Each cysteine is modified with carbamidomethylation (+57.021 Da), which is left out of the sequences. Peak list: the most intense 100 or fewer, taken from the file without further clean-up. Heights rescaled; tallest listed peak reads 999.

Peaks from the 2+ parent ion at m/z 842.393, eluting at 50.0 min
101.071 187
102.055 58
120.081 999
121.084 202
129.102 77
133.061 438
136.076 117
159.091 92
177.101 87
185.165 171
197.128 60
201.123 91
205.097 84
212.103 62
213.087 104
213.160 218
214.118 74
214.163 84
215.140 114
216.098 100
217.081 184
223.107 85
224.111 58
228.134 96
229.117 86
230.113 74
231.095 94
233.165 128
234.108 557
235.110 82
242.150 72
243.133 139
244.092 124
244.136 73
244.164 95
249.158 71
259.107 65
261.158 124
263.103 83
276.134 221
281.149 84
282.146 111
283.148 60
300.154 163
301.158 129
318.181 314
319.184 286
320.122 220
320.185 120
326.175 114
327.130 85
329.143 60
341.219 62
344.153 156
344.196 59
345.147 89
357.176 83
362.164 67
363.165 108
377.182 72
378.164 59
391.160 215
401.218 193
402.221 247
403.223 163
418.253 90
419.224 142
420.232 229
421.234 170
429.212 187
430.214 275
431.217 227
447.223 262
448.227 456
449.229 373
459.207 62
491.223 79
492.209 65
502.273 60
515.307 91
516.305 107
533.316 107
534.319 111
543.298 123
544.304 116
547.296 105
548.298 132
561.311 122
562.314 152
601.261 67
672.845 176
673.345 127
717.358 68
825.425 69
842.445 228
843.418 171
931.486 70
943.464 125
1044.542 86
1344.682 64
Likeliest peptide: FDGAINVDITEFQTN (99%)
Formula: C74H110N18O27
Theoretical neutral mass: 1682.7788 Da
Explained intensity: 32%
Bonds covered: 7 of 14
Specificity: one end was not made by the enzyme
Order not shown by the fragments: F1-D2, I5-V7, D8-F12
Matched peaks:
120.081 imm F
234.108 y2
133.061 y1
320.122 b3
391.160 b4
121.084 imm F isotope
101.071 imm Q
217.081 y2-NH3
344.153 y3-H2O
244.092 internal-DGA
363.165 a4
216.098 y2-H2O
345.147 y3-NH3
263.103 b2
357.176 internal-DGAI
235.110 y2 isotope
491.223 y4-H2O
242.150 internal-GAI
377.182 internal-FQT
717.358 b7
362.164 y3
601.261 b6-NH3
492.209 y4-NH3
459.207 internal-DITE
329.143 internal-NVD
378.164 internal-TEF
102.055 imm E

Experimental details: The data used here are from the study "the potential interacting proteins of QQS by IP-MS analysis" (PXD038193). In terms of species, the sample is from Arabidopsis thaliana. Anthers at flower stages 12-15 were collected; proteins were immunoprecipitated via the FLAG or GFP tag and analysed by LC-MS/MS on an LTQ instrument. Experimental condition: material: anthers; time: flower stage 12-15; genotype: wild type; extract: anti-FLAG immunoprecipitation. The digesting enzyme was trypsin. Measured on LTQ (HCD).